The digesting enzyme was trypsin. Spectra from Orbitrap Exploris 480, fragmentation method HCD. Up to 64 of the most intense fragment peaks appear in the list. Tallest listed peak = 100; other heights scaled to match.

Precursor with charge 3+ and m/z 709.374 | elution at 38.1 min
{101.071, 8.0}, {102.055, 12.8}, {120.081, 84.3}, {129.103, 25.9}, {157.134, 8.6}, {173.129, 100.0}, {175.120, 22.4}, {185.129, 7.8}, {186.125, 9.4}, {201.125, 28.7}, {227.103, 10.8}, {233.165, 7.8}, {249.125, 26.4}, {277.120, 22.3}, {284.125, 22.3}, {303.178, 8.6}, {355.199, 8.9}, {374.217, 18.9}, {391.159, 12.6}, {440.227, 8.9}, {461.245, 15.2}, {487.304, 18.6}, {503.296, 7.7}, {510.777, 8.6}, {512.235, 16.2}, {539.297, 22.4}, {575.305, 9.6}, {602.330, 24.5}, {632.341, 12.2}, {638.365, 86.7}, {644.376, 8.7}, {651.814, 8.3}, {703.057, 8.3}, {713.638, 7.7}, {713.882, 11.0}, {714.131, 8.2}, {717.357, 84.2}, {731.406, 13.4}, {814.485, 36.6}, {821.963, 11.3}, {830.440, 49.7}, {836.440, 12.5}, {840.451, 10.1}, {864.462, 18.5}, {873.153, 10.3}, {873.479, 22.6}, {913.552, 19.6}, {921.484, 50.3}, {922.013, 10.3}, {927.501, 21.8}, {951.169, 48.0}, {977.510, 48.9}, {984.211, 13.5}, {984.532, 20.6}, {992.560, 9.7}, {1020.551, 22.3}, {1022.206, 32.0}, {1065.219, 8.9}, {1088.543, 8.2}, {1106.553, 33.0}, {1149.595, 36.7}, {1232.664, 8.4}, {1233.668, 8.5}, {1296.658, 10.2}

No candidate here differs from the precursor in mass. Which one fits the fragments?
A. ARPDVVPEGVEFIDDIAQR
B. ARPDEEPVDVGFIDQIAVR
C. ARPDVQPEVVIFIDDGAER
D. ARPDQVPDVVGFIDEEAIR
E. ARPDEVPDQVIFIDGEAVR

Option A, ARPDVVPEGVEFIDDIAQR.

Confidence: firm, 99%
Matched peaks:
b6 638.37
imm F 120.08
y6 717.36
b9 921.48
y7 830.44
y8 977.51
b11 1149.60
y9 1106.55
internal-EF-CO 249.13
y5 602.33
y1 175.12
b5 539.30
internal-PEG 284.13
b10 1020.55
internal-EF 277.12
y3 374.22
y4 487.30
b8 864.46
internal-PEGVE 512.24
b9^2 461.25
imm E 102.06
internal-PE 227.10
b12 1296.66
a10 992.56
b11^2 575.31
b4 440.23
b10^2 510.78
internal-IA-CO 157.13
y2 303.18
y9-H2O 1088.54
imm Q 101.07
internal-IA 185.13